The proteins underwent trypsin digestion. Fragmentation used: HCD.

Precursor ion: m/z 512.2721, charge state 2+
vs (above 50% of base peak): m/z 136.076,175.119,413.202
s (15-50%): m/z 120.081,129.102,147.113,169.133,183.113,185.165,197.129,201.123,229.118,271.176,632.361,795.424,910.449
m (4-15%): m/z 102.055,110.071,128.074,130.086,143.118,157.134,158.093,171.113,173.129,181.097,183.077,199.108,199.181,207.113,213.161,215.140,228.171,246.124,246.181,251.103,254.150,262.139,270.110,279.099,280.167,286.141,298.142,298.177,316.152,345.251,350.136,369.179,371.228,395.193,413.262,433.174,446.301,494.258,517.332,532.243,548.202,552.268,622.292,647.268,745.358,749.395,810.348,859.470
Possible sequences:
1. LDYDATVVK, probability 99%
Theoretical neutral mass: 1022.5284 Da
Intensity explained: 37%
Bonds covered: 8 of 8
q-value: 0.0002
Precursor neutral mass: 1022.530 Da
Fragment matches:
* 147.113 = y1
* 246.181 = y2
* 345.251 = y3
* 446.301 = y4
* 517.332 = y5
* 632.361 = y6
* 795.424 = y7
* 910.449 = y8
* 229.118 = b2
* 129.102 = y1-H2O
* 130.086 = y1-NH3
* 228.171 = y2-H2O
* 215.140 = y4-NH3 2+
* 201.123 = a2
* 350.136 = int YDA
* 371.228 = int ATVV
* 136.076 = Y immonium